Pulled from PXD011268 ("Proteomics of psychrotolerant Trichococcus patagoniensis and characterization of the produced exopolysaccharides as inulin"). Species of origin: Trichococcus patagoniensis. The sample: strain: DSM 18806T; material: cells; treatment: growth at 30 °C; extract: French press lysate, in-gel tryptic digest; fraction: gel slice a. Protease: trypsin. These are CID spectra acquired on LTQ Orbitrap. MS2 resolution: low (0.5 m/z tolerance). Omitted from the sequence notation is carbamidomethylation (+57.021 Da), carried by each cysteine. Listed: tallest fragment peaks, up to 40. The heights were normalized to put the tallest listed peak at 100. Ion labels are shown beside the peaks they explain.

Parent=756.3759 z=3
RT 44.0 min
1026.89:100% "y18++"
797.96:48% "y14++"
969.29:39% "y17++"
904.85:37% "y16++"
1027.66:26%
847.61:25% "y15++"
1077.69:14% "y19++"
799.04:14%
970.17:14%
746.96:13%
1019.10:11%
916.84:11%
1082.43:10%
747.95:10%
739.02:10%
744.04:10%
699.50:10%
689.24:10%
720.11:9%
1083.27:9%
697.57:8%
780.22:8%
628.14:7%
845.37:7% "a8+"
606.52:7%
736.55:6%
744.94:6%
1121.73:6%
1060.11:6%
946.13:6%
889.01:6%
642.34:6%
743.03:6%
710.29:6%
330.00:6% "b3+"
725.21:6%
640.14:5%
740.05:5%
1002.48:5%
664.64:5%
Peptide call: LTDEDVSLDTVAAYLDRNEK [0.90]
PTMs: none
Precursor error: +4.1 ppm
Backbone bonds with an ion: 6 of 19
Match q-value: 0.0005
From protein: ATP-dependent Lhr-like helicase (C8U37_1194, A0A2T5IDR5)
Species: Trichococcus patagoniensis
Stretches of unproven order: S7-K20